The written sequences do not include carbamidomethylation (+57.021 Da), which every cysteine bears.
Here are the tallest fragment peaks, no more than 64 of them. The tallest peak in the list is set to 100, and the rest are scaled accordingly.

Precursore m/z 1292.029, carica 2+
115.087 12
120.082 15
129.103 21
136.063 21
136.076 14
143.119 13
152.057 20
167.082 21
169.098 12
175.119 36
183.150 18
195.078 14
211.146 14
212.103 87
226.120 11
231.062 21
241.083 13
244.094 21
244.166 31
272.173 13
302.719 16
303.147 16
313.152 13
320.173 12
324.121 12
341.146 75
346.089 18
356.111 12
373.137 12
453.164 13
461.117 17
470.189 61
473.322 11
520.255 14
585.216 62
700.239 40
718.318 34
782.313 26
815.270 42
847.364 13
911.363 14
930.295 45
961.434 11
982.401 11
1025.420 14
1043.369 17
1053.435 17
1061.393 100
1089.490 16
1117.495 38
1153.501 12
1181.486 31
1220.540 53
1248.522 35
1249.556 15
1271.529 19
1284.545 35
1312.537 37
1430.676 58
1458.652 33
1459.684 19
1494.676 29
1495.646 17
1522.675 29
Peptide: YRAEM[+15.9949]DEAAQMPLPNEEDDDDL
Assignment confidence: very likely, 90%
Modified residues: oxidation on M5 | Molecular formula: C105H159N27O45S2 | Monoisotopic mass: 2582.0425 Da | Matched intensity: 46% | Bonds covered: 9 of 21 | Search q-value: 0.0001 | Protein: GTP-binding nuclear protein GSP1/Ran (ran, Q7RVL0) | Protein positions: 194-215 | Measured neutral mass: 2582.043 Da
Fragment assignments: 136.08 = imm. Y, 303.15 = b2-NH3, 320.17 = b2, 341.15 = internal-PNE, 346.09 = internal-DDD, 373.14 = internal-NEE, 461.12 = internal-DDDD, 470.19 = internal-PNEE, 520.26 = b4, 585.22 = internal-PNEED, 718.32 = b6-CH4SO, 782.31 = b6, 847.36 = b7-CH4SO, 911.36 = b7, 982.40 = b8, 1043.37 = y9-H2O, 1053.44 = b9, 1061.39 = y9, 1117.50 = b10-CH4SO, 1153.50 = a10, 1181.49 = b10, 1271.53 = y11, 1284.55 = a11, 1312.54 = b11, 1494.68 = a13, 1522.68 = b13

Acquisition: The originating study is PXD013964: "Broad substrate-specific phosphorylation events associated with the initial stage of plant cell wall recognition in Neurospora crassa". The sample derives from Neurospora crassa. Conditions of this sample: strain: FGSC 2489; genotype: wild type; medium: Vogel's salts, pre-grown on 2% sucrose; treatment: D-galacturonic acid + L-rhamnose; dose: 1 mM each; time: 2 minute; extract: IMAC phosphopeptide enrichment. Peptides were produced with trypsin as the protease. Instrument for these spectra: Q Exactive.